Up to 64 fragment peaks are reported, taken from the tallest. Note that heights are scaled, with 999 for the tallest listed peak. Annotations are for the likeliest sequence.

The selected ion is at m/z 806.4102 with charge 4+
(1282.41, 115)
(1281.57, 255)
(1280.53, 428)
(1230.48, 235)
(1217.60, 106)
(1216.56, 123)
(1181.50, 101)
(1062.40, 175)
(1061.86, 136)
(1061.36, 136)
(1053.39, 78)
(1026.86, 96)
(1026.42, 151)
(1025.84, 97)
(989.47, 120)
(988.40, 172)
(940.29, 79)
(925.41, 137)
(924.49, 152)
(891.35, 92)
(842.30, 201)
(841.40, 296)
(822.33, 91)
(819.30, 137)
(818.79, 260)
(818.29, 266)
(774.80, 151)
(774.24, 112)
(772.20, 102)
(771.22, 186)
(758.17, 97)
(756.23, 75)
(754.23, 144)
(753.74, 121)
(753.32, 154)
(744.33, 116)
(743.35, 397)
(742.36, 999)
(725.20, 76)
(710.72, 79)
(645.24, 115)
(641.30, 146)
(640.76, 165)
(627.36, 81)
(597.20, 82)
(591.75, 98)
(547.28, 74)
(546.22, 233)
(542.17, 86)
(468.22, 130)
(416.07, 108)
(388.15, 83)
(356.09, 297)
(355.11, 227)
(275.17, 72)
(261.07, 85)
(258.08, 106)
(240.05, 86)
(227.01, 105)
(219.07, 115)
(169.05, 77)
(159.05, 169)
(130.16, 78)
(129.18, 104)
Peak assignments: {"275.17": "y2", "388.15": "y3", "546.22": "y5", "645.24": "y6", "742.36": "y7", "841.40": "y8", "988.40": "y9", "356.09": "b3", "1181.50": "b10", "1280.53": "b11", "640.76": "b11^2+", "753.74": "b13^2+", "818.29": "b14^2+", "1025.84": "b18^2+", "1061.86": "b19^2+", "258.08": "y2-17", "725.20": "y7-17", "159.05": "imm W", "547.28": "y5 isotope", "743.35": "y7 isotope", "842.30": "y8 isotope", "989.47": "y9 isotope", "1281.57": "b11 isotope"}
Call: VKQELM[+15.9949]EHGLVPEEWGGDAIM[+15.9949]VPVSAIQK 0.99
Molecular formula: C142H228N36O45S2
Calculated monoisotopic mass: 3221.6101 Da
Error: +0.5 ppm
Share of listed intensity explained: 50%
Backbone bonds with an ion: 14 of 28
Source protein: Translation initiation factor IF-2 (infB, Q10XM3)
Species: Trichodesmium erythraeum

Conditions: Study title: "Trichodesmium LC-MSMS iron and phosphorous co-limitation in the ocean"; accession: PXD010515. Source organism: Trichodesmium erythraeum IMS101. Conditions of this sample: strain: IMS101. The proteins were cleaved with trypsin. Instrument = Orbitrap Fusion. Fragment masses are of low resolution, good to about 0.5 m/z.